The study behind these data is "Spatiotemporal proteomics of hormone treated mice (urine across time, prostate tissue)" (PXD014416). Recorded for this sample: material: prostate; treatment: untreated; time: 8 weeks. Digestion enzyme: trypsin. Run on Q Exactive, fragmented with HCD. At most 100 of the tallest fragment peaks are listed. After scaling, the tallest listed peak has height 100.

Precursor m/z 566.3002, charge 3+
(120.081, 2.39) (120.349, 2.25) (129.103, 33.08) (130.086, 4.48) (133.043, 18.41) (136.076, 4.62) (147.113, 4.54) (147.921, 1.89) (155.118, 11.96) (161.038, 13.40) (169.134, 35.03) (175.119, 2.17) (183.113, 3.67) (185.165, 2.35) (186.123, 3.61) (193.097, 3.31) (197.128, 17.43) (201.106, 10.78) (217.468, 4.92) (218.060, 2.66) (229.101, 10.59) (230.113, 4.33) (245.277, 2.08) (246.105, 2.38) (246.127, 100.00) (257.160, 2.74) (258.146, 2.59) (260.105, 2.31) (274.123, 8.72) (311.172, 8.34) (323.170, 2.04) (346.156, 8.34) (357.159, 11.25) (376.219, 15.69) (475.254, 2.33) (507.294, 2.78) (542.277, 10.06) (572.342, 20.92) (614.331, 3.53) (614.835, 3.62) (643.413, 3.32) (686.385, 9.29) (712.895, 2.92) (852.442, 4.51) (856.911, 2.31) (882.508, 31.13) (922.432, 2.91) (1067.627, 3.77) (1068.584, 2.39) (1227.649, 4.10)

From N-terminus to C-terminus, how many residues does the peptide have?
15 residues in total.

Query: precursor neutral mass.
Neutral mass = 3 × (m/z − 1.00728) = 1695.879 Da.

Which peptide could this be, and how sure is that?
  C[+57.0215]LPVC[+57.0215]GKPVNPVTQK (99%)

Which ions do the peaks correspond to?
147.113 [y1], 376.219 [y3], 572.342 [y5], 686.385 [y6], 882.508 [y8], 1067.627 [y10], 1227.649 [y11], 614.331 [y11^2], 274.123 [b2], 129.103 [y1-18], 130.086 [y1-17], 257.160 [y2-18], 258.146 [y2-17], 133.043 [a1], 246.127 [a2], 169.134 [internal PV-28], 186.123 [internal GK], 197.128 [internal PV], 218.060 [internal C[+57.0215]G], 230.113 [internal TQ], 260.105 [internal VC[+57.0215]], 311.172 [internal PVN], 346.156 [internal C[+57.0215]GK], 357.159 [internal PVC[+57.0215]], 507.294 [internal PVNPV], 542.277 [internal PVC[+57.0215]GK], 614.835 [y11^2 isotope]